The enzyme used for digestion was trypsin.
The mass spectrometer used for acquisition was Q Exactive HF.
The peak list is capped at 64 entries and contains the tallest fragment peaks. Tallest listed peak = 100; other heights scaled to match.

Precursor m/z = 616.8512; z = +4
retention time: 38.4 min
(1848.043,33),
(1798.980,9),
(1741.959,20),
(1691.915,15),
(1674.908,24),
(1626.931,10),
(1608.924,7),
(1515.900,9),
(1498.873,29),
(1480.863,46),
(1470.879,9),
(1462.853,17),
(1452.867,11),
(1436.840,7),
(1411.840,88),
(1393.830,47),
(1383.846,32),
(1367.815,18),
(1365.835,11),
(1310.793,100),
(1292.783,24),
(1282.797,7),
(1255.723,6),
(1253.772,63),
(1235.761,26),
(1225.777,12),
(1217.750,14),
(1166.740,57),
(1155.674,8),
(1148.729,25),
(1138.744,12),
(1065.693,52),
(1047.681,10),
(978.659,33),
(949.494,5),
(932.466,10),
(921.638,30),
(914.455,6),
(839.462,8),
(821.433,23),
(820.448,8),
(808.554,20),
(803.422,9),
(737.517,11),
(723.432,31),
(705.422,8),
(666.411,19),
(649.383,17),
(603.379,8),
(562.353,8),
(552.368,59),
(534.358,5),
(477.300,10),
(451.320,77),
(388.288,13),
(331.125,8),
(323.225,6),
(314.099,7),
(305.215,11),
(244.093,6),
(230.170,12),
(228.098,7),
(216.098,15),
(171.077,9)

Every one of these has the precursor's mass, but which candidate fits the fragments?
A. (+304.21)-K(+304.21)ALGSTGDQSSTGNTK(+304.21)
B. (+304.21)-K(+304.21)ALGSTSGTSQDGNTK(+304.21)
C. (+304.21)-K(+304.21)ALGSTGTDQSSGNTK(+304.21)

Choose B, (+304.21)-K(+304.21)ALGSTSGTSQDGNTK(+304.21). b and y ion matches: 12 for A, 17 for B and 12 for C.

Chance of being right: 99%
Fragment ions: internal SQ (216.098); internal QD (244.093); whole tag (305.215); internal SQD (331.125); y(1) (451.320); y(2)-H2O (534.358); y(2) (552.368); y(3)-NH3 (649.383); y(3) (666.411); y(4)-H2O (705.422); y(4) (723.432); b(1) (737.517); b(2) (808.554); y(5)-H2O (820.448); y(5)-NH3 (821.433); b(3) (921.638); y(6)-NH3 (949.494); b(4) (978.659); b(5)-H2O (1047.681); b(5) (1065.693); a(6) (1138.744); b(6)-H2O (1148.729); b(6) (1166.740); a(7) (1225.777); b(7)-H2O (1235.761); b(7) (1253.772); a(8) (1282.797); b(8)-H2O (1292.783); b(8) (1310.793); a(9) (1383.846); b(9)-H2O (1393.830); b(9) (1411.840); a(10) (1470.879); b(10)-H2O (1480.863); b(10) (1498.873); b(11)-H2O (1608.924); b(11) (1626.931); b(12) (1741.959); b(13) (1798.980)